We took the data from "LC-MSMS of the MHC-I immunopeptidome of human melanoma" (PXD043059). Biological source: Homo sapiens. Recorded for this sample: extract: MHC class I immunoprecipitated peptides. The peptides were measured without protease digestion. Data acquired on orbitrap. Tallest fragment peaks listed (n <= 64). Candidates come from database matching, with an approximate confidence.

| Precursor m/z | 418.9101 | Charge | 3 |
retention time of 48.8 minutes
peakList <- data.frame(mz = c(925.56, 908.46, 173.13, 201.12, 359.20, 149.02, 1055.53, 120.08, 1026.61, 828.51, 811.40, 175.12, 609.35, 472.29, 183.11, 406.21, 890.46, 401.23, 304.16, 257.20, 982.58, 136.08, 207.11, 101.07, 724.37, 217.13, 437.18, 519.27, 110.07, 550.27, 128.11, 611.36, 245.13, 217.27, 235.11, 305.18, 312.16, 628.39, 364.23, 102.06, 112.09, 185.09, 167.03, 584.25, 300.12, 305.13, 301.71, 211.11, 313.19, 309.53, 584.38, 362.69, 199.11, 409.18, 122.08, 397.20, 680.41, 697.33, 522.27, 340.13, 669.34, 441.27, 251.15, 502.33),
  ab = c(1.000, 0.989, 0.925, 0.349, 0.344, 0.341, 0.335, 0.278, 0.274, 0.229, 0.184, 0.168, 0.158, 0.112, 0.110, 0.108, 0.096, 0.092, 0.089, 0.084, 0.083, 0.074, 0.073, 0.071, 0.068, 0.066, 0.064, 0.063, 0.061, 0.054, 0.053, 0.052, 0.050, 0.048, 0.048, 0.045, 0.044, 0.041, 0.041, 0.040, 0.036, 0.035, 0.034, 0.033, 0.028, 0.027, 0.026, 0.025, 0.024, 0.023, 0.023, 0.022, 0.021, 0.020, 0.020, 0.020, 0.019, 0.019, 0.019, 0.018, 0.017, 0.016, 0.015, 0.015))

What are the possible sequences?
EVTPTVPRISR
Conf.: 99%

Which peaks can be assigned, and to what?
a1 (102.06) | R-NH3 immonium (112.09) | y1 (175.12) | a2 (201.12) | b2-H2O (211.11) | y2-NH3 (245.13) | b3-H2O (312.16) | y6(2+) (364.23) | y5-NH3 (611.36) | y5 (628.39) | y7 (828.51) | y8 (925.56) | y9 (1026.61)
Another precursor seems to contribute: TVFPSDHIPSR/3 at m/z 419.22, with y3 (359.20) | y4 (472.29) | y5 (609.35) | y6 (724.37) | y7 (811.40) | y8 (908.46) | y9 (1055.53)